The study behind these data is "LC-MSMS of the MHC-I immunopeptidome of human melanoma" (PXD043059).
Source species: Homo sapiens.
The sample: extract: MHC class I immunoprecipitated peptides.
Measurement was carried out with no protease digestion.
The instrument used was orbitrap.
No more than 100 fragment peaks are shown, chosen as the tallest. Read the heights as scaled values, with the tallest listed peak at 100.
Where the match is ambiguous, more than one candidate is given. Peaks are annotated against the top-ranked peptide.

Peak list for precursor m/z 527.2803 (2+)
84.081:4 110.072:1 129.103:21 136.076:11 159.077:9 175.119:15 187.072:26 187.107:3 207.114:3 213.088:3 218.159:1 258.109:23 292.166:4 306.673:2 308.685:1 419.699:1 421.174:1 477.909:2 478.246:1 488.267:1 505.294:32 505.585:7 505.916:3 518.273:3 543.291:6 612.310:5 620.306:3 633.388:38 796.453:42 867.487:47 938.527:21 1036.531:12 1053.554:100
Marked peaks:
mz,ion
175.119,y1 +R
505.294,y4 +AMK
633.388,y5 +K
796.453,y6 +Y
867.487,y7 +A
938.527,y8 +A
187.072,b2 +DA
258.109,b3 +A
421.174,b4 +Y
620.306,b6 +KA
488.267,y4-NH3
308.685,y5-NH3++
159.077,a2
518.273,p-H2O++
1053.554,p
292.166,int YK
84.081,immonium K-NH3
136.076,immonium Y
First choice: DAAYKAMKR, confident
Molecular formula: C45H76N14O13S
Monoisotopic mass: 1052.5437 Da
Precursor error: +2.2 ppm
Protein: Unconventional myosin-Id (MYO1D, O94832)
Protein's organism: Homo sapiens
Neutral mass: 1052.546 Da